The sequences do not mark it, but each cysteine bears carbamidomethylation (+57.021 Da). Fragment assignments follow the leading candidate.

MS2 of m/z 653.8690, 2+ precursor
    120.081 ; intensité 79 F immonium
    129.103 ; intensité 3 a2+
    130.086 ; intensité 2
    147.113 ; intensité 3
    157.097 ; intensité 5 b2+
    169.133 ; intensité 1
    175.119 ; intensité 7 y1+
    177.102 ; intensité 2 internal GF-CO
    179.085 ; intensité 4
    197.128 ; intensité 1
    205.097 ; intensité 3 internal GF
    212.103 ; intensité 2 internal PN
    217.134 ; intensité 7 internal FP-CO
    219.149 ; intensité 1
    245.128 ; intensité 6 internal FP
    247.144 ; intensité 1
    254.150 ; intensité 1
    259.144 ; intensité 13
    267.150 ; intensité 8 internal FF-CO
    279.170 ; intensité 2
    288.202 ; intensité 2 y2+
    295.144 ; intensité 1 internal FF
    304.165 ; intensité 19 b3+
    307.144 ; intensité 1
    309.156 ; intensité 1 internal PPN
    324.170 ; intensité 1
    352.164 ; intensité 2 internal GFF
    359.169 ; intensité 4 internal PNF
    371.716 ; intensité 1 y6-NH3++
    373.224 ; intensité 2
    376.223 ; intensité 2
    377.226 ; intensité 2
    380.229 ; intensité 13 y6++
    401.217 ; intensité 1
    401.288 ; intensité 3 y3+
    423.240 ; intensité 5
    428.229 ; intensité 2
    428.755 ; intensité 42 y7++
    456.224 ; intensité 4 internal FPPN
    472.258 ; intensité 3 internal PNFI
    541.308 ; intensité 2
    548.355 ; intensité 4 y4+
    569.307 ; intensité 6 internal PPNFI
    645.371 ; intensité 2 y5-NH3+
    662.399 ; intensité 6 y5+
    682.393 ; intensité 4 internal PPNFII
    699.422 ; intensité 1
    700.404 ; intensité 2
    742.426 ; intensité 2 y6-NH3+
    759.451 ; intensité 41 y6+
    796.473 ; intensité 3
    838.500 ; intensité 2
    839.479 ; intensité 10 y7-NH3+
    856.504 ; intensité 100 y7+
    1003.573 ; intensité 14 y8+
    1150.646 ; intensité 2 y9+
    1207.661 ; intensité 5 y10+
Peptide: VGFFPPNFIIR - near certain, 99%
PTMs: none
Precursor mass error: +0.1 ppm
Neutral mass: 1305.723 Da
Stretches of unproven order: none

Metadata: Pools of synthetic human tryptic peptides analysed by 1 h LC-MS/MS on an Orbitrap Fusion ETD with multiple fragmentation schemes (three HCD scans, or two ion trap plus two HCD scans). Experimental condition: run type: standard. Fragmentation mode: HCD. No biological sample was used; the peptides were synthesised.